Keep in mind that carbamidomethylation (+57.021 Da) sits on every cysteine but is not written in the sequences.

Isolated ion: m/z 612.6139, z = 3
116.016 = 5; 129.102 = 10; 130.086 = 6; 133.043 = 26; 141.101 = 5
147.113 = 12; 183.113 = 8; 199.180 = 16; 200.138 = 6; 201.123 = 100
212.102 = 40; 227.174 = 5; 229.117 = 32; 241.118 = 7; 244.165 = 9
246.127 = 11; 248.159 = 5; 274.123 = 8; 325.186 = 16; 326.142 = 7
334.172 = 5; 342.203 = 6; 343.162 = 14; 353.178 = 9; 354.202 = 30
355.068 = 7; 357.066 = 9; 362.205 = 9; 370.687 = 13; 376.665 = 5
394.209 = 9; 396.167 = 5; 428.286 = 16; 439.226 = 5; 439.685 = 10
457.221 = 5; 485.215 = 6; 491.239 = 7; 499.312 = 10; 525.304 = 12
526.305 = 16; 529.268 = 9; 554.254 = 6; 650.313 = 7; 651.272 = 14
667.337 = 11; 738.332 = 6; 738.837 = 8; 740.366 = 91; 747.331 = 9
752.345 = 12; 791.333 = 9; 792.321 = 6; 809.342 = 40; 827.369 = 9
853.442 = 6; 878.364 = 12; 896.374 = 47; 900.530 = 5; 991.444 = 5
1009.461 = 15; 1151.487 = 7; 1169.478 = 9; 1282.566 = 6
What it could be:
- DLNPNICLSGTCENTK (99%)
PTMs: only the fixed ones
Elemental formula: C73H122N22O29S2
Precursor error: +0.5 ppm
Source protein: Fibrillin-1 (FBN1, P35555)
Position in protein: 1285-1300
Observed mass: 1834.820 Da
Residues the ladder does not order: D1-L2, P4-N5
Fragment assignments:
116.016 = 5 ?; 129.102 = 10 y1-H2O; 130.086 = 6 y1-NH3; 133.043 = 26 Imm-C(cam); 141.101 = 5 ?
147.113 = 12 y1; 183.113 = 8 ?; 199.180 = 16 ?; 200.138 = 6 ?; 201.123 = 100 a2
212.102 = 40 internal-NP; 227.174 = 5 ?; 229.117 = 32 b2; 241.118 = 7 ?; 244.165 = 9 ?
246.127 = 11 y4²⁺; 248.159 = 5 y2; 274.123 = 8 internal-IC; 325.186 = 16 internal-LNP; 326.142 = 7 y5²⁺
334.172 = 5 ?; 342.203 = 6 ?; 343.162 = 14 b3; 353.178 = 9 ?; 354.202 = 30 ?
355.068 = 7 ?; 357.066 = 9 ?; 362.205 = 9 y3; 370.687 = 13 ?; 376.665 = 5 y6²⁺
394.209 = 9 ?; 396.167 = 5 y7-H2O²⁺; 428.286 = 16 ?; 439.226 = 5 internal-LNPN; 439.685 = 10 y8-H2O²⁺
457.221 = 5 ?; 485.215 = 6 internal-PNIC; 491.239 = 7 y4; 499.312 = 10 ?; 525.304 = 12 ?
526.305 = 16 ?; 529.268 = 9 ?; 554.254 = 6 b5; 650.313 = 7 b6-NH3; 651.272 = 14 y5
667.337 = 11 b6; 738.332 = 6 y13-H2O²⁺; 738.837 = 8 y13-NH3²⁺; 740.366 = 91 ?; 747.331 = 9 y13²⁺
752.345 = 12 ?; 791.333 = 9 y7-H2O; 792.321 = 6 y7-NH3; 809.342 = 40 y7; 827.369 = 9 b7
853.442 = 6 ?; 878.364 = 12 y8-H2O; 896.374 = 47 y8; 900.530 = 5 ?; 991.444 = 5 y9-H2O
1009.461 = 15 y9; 1151.487 = 7 y10-H2O; 1169.478 = 9 y10; 1282.566 = 6 y11

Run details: The sample under study is from Homo sapiens. Sample details: material: colorectal tissue, microdissected cells (FFPE); clinical group: normal mucosa. For these spectra the fragmentation method was HCD.